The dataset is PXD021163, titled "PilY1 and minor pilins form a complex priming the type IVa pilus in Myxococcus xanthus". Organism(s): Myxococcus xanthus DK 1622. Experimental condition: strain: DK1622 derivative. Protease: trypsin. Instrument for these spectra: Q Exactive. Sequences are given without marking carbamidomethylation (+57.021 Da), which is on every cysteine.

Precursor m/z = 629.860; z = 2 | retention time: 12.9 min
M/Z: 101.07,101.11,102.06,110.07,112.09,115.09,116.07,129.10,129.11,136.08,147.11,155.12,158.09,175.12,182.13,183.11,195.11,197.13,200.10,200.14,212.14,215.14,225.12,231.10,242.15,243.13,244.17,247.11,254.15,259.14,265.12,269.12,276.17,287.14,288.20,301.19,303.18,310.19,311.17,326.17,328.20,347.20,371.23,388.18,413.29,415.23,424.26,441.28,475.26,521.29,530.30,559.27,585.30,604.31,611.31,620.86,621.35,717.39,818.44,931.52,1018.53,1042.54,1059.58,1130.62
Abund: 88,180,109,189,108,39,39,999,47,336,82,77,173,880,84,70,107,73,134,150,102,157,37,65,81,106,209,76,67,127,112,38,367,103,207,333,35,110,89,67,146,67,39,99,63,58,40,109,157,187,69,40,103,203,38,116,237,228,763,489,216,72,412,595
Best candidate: KAQLTLEQTAR - very high, 98%
Modifications: none
Molecular formula: C53H95N17O18
Theoretical neutral mass: 1257.7041 Da
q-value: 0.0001
From protein: Outer membrane efflux protein (MXAN_4176, Q1D4S2)
Location: 346-356
Measured neutral mass: 1257.705 Da
Order taken from the database: T9-A10
What each peak is: 175.12 y1; 818.44 y7; 1130.62 y10; 931.52 y8; 1059.58 y9; 621.35 precursor-NH3++; 717.39 y6; 604.31 y5; 521.29 y9-H2O++; 101.11 a1; 158.09 y1-NH3; 475.26 y4; 215.14 int. LT; 200.14 b2; 328.20 b3; 200.10 int. AQ; 310.19 b3-H2O; 102.06 imm E; 441.28 b4; 112.09 imm R-NH3; 243.13 int. LE; 311.17 b3-NH3; 101.07 imm Q; 182.13 b2-H2O; 242.15 int. QL; 197.13 int. LT-H2O; 183.11 b2-NH3; 347.20 y3; 413.29 a4; 129.11 imm R; 424.26 b4-NH3; 225.12 int. LE-H2O